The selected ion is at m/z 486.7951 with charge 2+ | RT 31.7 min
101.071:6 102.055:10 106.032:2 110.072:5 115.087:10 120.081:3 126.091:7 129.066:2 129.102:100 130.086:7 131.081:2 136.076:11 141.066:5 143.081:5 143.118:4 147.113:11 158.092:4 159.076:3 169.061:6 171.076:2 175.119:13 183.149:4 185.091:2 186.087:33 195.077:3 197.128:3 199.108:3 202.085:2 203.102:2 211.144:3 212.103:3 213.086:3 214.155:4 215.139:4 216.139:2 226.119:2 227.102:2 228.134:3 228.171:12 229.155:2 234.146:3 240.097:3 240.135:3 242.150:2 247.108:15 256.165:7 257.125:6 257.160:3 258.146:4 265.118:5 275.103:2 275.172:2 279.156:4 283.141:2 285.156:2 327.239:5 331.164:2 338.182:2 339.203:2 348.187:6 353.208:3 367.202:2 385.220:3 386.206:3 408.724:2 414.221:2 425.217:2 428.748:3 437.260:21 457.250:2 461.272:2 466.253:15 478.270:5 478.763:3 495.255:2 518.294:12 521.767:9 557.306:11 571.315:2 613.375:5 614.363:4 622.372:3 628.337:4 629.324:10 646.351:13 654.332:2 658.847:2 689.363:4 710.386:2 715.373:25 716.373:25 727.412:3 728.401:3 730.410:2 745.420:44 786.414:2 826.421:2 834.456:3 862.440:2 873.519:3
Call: VKVQGLNSK (almost certain)
PTMs: none; Intensity explained: 42%; Bonds covered: 8 of 8; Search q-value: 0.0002; Protein match: Filamin-C (Flnc, Q8VHX6); Position in protein: 970-978; Protein's organism: Mus musculus
Ions assigned:
* 101.071 = immonium Q
* 129.102 = y1-H2O
* 130.086 = y1-NH3
* 147.113 = y1
* 211.144 = b2-NH3
* 228.171 = b2
* 234.146 = y2
* 285.156 = internal VQG
* 327.239 = b3
* 331.164 = y3-NH3
* 348.187 = y3
* 428.748 = y8-NH3^2+
* 437.260 = y8^2+
* 461.272 = y4
* 518.294 = y5
* 628.337 = y6-H2O
* 629.324 = y6-NH3
* 646.351 = y6
* 727.412 = y7-H2O
* 728.401 = y7-NH3
* 745.420 = y7
* 873.519 = y8

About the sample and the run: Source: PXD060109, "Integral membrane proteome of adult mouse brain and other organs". Origin (species): Mus musculus. Sample details: genotype: wild type; material: skeletal muscle; extract: integral membrane fraction (carbonate-extracted); time: adult. Cleaved with trypsin.